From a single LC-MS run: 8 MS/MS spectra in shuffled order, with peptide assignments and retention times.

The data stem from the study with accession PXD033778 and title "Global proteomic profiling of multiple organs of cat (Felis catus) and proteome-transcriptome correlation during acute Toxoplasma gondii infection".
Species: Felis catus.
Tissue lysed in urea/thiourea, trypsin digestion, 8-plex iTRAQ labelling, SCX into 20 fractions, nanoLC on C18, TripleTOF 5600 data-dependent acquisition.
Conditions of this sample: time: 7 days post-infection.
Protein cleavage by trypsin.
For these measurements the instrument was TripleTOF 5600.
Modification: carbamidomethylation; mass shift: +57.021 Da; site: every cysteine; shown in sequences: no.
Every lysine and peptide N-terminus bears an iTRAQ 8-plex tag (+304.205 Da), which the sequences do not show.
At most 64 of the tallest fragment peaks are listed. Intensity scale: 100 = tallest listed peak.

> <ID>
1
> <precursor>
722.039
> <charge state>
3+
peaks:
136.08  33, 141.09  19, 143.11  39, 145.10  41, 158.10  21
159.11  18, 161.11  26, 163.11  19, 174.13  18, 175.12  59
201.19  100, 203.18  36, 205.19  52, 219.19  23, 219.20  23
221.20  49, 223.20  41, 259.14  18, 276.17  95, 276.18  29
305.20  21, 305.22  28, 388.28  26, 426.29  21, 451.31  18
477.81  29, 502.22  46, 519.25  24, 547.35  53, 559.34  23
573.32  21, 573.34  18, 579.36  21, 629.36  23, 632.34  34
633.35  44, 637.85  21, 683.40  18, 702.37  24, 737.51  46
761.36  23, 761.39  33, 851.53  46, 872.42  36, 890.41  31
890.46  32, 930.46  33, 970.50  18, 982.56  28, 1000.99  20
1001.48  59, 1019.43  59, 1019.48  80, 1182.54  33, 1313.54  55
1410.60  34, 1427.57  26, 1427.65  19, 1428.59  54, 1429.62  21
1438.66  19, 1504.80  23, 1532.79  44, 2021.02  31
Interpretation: KNMYEEEINETR - 0.99
Ions assigned: 136.08 immonium Y; 175.12 y1+; 259.14 y2-NH3+; 276.17 y2+; 502.22 y4-NH3+; 519.25 y4+; 573.34 b4++; 632.34 y5+; 637.85 b5++; 702.37 b6++; 737.51 b1+; 761.39 y6+; 872.42 y7-H2O+; 890.41 y7+; 1019.48 y8+; 1182.54 y9+; 1313.54 y10+; 1410.60 y11-NH3+; 1504.80 a7+; 1532.79 b7+
RT: 27.5 min

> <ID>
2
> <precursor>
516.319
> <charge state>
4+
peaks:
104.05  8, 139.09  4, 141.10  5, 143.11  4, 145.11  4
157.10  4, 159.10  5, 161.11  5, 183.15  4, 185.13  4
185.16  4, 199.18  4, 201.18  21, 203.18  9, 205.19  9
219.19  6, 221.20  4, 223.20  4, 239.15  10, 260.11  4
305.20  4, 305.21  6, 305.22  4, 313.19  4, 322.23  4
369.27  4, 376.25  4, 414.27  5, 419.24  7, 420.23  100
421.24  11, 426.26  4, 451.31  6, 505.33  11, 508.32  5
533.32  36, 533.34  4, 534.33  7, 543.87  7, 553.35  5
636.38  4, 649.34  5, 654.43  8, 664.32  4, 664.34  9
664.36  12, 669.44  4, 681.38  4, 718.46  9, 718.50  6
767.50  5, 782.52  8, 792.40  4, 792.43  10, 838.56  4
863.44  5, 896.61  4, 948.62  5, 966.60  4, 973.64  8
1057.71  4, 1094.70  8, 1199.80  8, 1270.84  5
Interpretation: DIMQALLVRPLGK - 0.99
Ions assigned: 104.05 immonium M; 185.13 int. AL; 305.21 cleaved tag; 313.19 int. QAL; 420.23 b1+; 426.26 int. QALL; 451.31 y1+; 505.33 a2+; 533.32 b2+; 543.87 y7++; 636.38 a3+; 664.36 b3+; 718.46 y4+; 792.43 b4+; 863.44 b5+; 973.64 y6+; 1199.80 y8+; 1270.84 y9+
RT: 45.4 min

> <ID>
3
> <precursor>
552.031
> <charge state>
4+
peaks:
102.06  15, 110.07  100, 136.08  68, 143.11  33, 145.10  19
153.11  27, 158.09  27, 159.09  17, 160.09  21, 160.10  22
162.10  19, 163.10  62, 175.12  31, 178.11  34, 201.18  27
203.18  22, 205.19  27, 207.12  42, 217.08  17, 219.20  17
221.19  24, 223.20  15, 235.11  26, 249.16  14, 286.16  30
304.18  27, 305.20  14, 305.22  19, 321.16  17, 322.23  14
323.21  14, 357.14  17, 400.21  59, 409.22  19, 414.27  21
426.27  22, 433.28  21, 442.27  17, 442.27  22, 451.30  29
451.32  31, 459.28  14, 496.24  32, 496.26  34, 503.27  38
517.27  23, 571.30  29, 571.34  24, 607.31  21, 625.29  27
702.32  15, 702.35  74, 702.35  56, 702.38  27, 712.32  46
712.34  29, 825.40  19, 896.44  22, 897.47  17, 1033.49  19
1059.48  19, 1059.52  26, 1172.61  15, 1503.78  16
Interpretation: HEMPPHIYAISESAYR - 0.99
Ions assigned: 110.07 immonium H; 136.08 immonium Y; 175.12 y1+; 286.16 b2++; 321.16 y2-NH3+; 400.21 b4++; 409.22 y3+; 414.27 a1+; 442.27 b1+; 517.27 b6++; 625.29 y5+; 702.35 b3+; 712.32 y6+; 825.40 y7+; 896.44 y8+; 1059.52 y9+; 1172.61 y10+; 1503.78 y13+
RT: 28.9 min

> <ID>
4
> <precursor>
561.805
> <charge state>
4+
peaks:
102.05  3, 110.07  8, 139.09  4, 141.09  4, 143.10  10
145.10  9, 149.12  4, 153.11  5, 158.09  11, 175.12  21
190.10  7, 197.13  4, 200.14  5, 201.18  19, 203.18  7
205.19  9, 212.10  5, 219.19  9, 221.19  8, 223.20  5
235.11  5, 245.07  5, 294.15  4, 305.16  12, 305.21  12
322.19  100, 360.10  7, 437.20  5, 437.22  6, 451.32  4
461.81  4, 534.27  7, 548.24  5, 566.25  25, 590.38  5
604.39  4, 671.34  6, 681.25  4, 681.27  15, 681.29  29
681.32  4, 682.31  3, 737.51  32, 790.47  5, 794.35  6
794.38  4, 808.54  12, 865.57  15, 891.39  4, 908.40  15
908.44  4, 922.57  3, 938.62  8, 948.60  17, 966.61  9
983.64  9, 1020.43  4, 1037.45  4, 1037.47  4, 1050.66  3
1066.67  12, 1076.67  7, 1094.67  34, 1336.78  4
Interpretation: KAGTQIENIDEDFR - 0.99
Ions assigned: 102.05 immonium E; 158.09 y1-NH3+; 175.12 y1+; 245.07 int. DE; 305.16 y2-NH3+; 305.21 cleaved tag; 322.19 y2+; 360.10 int. DED; 437.22 y3+; 548.24 y4-H2O+; 566.25 y4+; 604.39 b6++; 681.29 y5+; 681.32 y11-H2O++; 737.51 b1+; 794.35 y6+; 808.54 b2+; 865.57 b3+; 891.39 y7-NH3+; 908.40 y7+; 938.62 a4+; 948.60 b4-H2O+; 966.61 b4+; 1020.43 y8-NH3+; 1037.45 y8+; 1066.67 a5+; 1076.67 b5-H2O+; 1094.67 b5+; 1336.78 b7+
RT: 32.1 min

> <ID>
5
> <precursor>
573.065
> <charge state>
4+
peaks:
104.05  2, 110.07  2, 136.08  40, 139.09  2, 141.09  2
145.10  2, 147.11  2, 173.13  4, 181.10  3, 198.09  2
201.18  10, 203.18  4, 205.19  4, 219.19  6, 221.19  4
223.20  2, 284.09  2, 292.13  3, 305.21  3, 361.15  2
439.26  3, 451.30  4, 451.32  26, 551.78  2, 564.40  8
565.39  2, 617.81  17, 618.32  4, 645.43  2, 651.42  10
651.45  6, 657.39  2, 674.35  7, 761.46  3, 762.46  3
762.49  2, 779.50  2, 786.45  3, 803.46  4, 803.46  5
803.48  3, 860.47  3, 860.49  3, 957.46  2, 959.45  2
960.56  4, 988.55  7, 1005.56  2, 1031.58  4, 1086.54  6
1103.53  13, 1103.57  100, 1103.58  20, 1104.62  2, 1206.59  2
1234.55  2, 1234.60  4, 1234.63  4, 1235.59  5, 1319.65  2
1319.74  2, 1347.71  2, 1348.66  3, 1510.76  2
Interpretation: RNVEGQDMLYQSLK - 0.99
Ions assigned: 104.05 immonium M; 136.08 immonium Y; 451.32 y1+; 564.40 y2+; 617.81 b8++; 651.42 y3+; 657.39 b3-NH3+; 674.35 b9++; 762.46 y4-NH3+; 779.50 y4+; 786.45 b4-NH3+; 803.46 b4+; 860.49 b5+; 960.56 a6+; 988.55 b6+; 1086.54 b7-NH3+; 1103.58 b7+; 1234.63 b8+; 1347.71 b9+; 1510.76 b10+
RT: 31.2 min

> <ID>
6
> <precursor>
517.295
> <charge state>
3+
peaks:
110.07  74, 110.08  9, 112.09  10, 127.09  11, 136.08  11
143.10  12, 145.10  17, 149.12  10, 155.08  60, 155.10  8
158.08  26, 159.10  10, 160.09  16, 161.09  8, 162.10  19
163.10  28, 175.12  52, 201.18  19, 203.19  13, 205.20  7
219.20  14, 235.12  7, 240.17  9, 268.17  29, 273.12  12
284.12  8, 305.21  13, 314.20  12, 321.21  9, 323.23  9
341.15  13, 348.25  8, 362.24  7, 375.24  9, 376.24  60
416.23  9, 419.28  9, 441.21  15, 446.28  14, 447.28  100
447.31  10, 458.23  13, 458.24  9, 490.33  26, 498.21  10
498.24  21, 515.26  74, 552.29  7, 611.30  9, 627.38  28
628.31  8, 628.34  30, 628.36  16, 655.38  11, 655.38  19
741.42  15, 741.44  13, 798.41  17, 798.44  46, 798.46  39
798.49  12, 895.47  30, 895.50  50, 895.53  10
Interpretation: AAAHPGLLGPADR - 0.99
Ions assigned: 110.07 immonium H; 155.08 int. PG; 175.12 y1+; 235.12 int. HP; 268.17 int. PGL; 273.12 y2-NH3+; 284.12 int. PAD; 341.15 int. GPAD; 376.24 b1+; 441.21 y4-NH3+; 447.28 b2+; 458.24 y4+; 490.33 a3+; 515.26 y5+; 628.34 y6+; 655.38 b4+; 741.42 y7+; 798.44 y8+; 895.50 y9+
RT: 21.6 min

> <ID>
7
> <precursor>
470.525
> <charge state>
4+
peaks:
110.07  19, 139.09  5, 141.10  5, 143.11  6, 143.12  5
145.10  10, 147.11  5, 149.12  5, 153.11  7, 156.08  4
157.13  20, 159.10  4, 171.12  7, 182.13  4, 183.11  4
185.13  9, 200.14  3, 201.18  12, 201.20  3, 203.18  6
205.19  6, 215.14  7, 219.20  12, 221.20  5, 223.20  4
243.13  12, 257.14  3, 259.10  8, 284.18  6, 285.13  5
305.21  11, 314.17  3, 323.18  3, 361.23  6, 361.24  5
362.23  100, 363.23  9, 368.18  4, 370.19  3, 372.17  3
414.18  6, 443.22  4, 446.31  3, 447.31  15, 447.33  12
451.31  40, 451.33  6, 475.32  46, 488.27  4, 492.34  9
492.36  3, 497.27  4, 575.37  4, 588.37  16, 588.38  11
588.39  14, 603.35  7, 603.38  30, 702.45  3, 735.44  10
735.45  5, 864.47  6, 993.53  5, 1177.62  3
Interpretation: GLQVALEEFHK - 0.99
Ions assigned: 110.07 immonium H; 157.13 int. AL-CO; 185.13 int. AL; 215.14 int. LE-CO; 243.13 int. LE; 285.13 int. FH; 362.23 b1+; 372.17 int. LEE; 414.18 int. EFH; 447.33 a2+; 451.31 y1+; 475.32 b2+; 488.27 y5-H2O++; 497.27 y5++; 575.37 a3+; 588.38 y2+; 603.38 b3+; 702.45 b4+; 735.45 y3+; 864.47 y4+; 993.53 y5+
RT: 39.9 min

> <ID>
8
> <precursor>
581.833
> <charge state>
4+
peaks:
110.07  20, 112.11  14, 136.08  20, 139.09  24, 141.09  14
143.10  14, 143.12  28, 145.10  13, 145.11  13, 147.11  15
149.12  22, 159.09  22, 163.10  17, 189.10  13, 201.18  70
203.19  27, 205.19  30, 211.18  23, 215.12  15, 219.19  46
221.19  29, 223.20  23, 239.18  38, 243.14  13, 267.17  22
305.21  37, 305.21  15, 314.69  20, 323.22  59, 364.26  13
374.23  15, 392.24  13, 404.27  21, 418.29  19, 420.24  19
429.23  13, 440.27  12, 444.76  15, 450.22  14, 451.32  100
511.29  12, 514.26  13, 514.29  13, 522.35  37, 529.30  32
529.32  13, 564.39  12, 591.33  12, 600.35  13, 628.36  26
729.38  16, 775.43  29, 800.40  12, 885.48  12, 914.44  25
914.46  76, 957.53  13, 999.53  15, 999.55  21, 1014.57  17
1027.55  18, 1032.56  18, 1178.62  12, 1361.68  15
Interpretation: SHVFLSGMGGLGLEIAK - 0.99
Ions assigned: 110.07 immonium H; 305.21 cleaved tag; 374.23 y4-NH3++; 392.24 b1+; 444.76 b5++; 451.32 y1+; 511.29 b2-H2O+; 522.35 y2+; 529.30 b2+; 628.36 b3+; 775.43 b4+; 957.53 b6-H2O+; 1014.57 b7-H2O+; 1032.56 b7+
RT: 43.8 min